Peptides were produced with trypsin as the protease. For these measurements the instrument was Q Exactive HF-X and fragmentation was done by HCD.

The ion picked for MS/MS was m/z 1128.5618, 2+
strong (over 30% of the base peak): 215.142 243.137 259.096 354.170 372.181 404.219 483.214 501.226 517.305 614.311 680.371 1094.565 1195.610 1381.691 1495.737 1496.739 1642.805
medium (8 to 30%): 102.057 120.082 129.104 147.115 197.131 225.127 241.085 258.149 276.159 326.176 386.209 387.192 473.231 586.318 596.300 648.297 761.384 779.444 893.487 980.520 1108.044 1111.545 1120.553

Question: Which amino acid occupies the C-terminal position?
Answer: That is lysine (K).

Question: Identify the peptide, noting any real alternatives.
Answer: EIEEIFNWTNSNVYLQEK
Assignment confidence: near certain, 99%

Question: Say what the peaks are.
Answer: 102.06 = a_1, 120.08 = immonium F, 129.10 = y_1-H2O, 147.12 = y_1, 215.14 = a_2, 225.13 = b_2-H2O, 241.09 = int. EE-H2O, 243.14 = b_2, 258.15 = y_2-H2O, 259.10 = int. EE, 276.16 = y_2, 354.17 = b_3-H2O, 372.18 = b_3, 386.21 = y_3-H2O, 387.19 = y_3-NH3, 404.22 = y_3, 473.23 = a_4, 483.21 = b_4-H2O, 501.23 = b_4, 517.31 = y_4, 586.32 = a_5, 596.30 = b_5-H2O, 614.31 = b_5, 680.37 = y_5, 761.38 = b_6, 779.44 = y_6, 893.49 = y_7, 980.52 = y_8, 1094.57 = y_9, 1195.61 = y_10, 1381.69 = y_11, 1495.74 = y_12, 1496.74 = y_12+i, 1642.81 = y_13